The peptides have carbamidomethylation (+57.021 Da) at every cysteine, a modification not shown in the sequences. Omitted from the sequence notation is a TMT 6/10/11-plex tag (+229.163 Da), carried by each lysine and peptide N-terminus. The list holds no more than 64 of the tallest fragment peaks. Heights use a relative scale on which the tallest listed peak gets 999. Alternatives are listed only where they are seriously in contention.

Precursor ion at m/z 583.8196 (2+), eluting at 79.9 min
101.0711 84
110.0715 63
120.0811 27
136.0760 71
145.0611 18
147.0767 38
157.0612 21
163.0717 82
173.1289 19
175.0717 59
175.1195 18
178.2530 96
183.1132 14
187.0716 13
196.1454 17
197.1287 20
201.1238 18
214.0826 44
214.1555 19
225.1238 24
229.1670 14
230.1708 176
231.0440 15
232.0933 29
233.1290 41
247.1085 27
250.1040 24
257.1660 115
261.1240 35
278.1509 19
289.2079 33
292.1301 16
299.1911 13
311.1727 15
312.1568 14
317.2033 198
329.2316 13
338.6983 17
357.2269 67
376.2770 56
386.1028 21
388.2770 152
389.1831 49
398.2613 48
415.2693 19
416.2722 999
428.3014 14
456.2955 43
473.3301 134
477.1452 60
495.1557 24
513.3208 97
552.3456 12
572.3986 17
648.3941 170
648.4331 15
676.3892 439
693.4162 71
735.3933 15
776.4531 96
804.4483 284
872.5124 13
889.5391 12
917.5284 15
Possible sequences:
- SVPYQLSSG (confidence 99%)
PTMs: only the fixed ones | Formula: C49[13C]4H84N11[15N]O17 | Calculated monoisotopic mass: 1165.6182 Da | Error: +5.5 ppm | Matched intensity: 74% | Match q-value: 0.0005 | Observed mass: 1165.625 Da | Order taken from the database: S8-G9
Explained peaks:
mz,ion
101.07,imm. Q
136.08,imm. Y
145.06,y2-H2O
147.08,int(SS-CO)
157.06,int(SS-H2O)
163.07,y2
173.13,int(LS-CO)
175.07,int(SS)
183.11,int(LS-H2O)
197.13,int(VP)
201.12,int(LS)
230.17,tag ion
232.09,y3-H2O
233.13,int(PY-CO)
250.10,y3
261.12,int(PY)
289.21,a1
292.13,int(YQ)
317.20,b1
388.28,a2
389.18,int(PYQ)
398.26,b2-H2O
416.27,b2
513.32,b3
648.39,a4
676.39,b4
776.45,a5
804.45,b5
889.54,a6
917.53,b6

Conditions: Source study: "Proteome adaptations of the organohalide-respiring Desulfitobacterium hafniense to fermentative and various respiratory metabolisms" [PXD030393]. organism=Desulfitobacterium hafniense DCB-2. Sample details: strain: DCB-2; material: cells; extract: OFF-Gel peptide fraction; fraction: 04. Enzyme used for proteolysis: trypsin. Instrument = Orbitrap Fusion Lumos; fragmentation = HCD.